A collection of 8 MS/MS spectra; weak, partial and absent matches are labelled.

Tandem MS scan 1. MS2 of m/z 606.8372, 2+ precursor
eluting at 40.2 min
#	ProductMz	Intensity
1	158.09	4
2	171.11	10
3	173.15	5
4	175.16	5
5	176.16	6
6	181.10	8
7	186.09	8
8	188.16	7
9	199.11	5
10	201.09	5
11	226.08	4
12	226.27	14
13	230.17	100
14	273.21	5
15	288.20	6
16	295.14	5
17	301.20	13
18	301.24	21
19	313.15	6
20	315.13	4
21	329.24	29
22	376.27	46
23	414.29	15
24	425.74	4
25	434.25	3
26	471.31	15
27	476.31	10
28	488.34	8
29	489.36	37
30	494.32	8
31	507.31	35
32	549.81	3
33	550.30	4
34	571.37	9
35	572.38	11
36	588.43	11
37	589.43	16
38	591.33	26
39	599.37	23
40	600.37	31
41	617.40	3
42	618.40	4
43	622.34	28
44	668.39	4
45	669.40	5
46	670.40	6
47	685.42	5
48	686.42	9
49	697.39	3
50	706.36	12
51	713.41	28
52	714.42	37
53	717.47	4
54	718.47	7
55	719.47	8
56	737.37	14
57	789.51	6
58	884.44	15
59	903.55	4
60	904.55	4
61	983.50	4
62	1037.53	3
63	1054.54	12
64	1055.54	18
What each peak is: none made
Call: unassigned

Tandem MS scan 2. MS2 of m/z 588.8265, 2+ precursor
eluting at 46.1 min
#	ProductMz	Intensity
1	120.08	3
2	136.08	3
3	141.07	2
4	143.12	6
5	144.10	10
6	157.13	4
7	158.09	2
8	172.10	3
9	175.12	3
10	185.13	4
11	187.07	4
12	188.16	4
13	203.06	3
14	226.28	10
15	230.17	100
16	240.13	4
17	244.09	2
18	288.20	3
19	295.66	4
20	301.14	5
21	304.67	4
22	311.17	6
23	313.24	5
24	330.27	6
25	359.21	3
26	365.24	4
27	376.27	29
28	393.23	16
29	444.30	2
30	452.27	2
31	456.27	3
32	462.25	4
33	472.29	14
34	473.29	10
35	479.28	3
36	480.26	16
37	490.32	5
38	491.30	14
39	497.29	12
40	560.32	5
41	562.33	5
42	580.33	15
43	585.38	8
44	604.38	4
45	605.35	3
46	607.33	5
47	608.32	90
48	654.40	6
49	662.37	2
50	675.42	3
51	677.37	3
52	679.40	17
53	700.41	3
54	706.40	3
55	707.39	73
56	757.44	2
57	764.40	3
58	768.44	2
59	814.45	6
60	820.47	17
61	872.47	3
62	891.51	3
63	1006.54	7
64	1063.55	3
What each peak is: none made
Call: no reliable match

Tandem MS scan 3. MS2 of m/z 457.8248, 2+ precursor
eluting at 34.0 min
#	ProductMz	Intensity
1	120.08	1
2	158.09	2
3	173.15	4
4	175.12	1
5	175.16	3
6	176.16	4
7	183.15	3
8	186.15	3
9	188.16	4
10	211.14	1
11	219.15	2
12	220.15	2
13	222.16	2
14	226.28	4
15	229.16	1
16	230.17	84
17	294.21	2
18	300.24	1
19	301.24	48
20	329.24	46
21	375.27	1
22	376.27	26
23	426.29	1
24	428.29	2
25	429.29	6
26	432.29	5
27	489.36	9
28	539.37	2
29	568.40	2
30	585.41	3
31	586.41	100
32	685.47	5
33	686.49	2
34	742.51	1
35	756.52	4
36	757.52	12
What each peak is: none made
Call: unidentified

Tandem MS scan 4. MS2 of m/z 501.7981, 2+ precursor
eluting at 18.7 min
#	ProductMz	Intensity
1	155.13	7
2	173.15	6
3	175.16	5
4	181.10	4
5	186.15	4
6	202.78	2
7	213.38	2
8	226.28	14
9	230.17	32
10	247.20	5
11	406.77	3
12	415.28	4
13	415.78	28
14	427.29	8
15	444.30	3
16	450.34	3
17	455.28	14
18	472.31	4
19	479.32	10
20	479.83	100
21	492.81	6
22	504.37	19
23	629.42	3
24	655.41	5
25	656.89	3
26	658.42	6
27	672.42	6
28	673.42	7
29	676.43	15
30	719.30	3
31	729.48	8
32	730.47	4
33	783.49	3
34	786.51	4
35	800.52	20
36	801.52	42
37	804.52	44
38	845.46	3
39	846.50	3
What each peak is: none made
Call: no reliable match

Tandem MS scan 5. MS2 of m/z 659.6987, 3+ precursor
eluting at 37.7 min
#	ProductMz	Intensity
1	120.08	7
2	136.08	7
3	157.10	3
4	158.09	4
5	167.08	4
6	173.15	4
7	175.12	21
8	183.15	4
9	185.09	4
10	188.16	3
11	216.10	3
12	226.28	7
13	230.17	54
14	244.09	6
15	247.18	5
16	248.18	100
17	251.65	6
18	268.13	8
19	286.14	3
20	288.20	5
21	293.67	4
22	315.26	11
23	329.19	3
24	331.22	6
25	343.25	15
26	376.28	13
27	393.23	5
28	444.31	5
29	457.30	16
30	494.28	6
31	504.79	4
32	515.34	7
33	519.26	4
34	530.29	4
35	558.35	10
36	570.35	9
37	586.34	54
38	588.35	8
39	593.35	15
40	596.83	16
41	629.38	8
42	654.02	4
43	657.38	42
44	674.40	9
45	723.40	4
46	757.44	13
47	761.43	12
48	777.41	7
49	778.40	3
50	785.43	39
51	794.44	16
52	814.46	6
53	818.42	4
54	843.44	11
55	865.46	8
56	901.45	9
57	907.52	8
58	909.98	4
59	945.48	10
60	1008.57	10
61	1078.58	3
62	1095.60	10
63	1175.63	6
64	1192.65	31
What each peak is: none made
Call: no peptide assigned

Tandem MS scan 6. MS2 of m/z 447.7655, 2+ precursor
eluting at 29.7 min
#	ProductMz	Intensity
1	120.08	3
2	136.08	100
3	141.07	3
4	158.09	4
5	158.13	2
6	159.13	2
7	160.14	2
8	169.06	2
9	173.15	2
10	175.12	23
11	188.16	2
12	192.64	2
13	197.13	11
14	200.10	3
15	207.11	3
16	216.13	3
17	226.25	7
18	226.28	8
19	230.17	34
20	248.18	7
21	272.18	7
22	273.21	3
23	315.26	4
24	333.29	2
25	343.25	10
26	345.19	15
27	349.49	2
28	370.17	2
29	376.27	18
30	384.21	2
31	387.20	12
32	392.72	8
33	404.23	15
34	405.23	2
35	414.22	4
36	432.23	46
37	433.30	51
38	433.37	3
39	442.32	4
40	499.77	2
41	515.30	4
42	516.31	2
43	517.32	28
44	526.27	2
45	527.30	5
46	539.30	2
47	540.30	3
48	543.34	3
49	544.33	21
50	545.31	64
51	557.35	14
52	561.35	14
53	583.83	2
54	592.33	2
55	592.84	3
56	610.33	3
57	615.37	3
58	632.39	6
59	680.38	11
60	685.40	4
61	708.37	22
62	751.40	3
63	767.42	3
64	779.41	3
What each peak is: none made
Call: unknown

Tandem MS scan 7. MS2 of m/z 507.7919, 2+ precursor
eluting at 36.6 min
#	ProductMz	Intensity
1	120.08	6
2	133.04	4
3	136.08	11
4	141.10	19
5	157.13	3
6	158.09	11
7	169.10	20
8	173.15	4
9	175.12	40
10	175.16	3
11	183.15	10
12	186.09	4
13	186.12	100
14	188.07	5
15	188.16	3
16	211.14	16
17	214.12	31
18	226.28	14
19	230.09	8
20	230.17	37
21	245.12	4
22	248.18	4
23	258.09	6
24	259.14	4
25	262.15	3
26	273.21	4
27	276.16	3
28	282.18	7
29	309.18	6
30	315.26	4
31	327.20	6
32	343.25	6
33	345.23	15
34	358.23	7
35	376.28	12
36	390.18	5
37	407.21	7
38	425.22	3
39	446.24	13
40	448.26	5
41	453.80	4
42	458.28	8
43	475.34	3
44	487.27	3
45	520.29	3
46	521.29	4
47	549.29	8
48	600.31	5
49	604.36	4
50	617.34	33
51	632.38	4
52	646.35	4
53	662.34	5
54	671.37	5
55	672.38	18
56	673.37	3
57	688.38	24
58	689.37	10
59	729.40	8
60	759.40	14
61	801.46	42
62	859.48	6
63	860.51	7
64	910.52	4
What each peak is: none made
Call: unidentified

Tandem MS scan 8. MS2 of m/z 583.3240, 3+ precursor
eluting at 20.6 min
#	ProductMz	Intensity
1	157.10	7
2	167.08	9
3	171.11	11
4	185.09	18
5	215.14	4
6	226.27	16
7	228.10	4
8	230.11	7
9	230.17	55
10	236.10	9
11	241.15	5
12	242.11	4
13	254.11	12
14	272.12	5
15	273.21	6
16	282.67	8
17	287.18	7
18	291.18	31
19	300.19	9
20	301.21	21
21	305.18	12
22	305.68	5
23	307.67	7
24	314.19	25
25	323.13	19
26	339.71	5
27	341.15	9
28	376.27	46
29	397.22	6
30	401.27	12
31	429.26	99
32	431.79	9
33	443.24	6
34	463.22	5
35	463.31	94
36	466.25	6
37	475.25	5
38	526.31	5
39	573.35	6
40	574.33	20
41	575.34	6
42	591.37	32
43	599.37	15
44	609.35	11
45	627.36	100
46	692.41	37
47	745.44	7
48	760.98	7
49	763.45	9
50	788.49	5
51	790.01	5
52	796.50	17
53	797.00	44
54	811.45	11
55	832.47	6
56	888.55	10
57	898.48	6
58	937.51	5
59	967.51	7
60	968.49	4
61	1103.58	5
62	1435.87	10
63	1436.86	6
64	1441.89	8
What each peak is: none made
Call: no reliable match

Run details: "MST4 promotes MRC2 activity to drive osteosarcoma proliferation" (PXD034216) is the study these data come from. The sample is from Homo sapiens. Conditions of this sample: strain: SaOS-2; material: osteosarcoma cells; tmt mix: MST4 overexpression and empty vector control, three replicates each. Enzymatic digestion was performed using trypsin. Mass spectrometer Orbitrap Fusion, fragmentation HCD.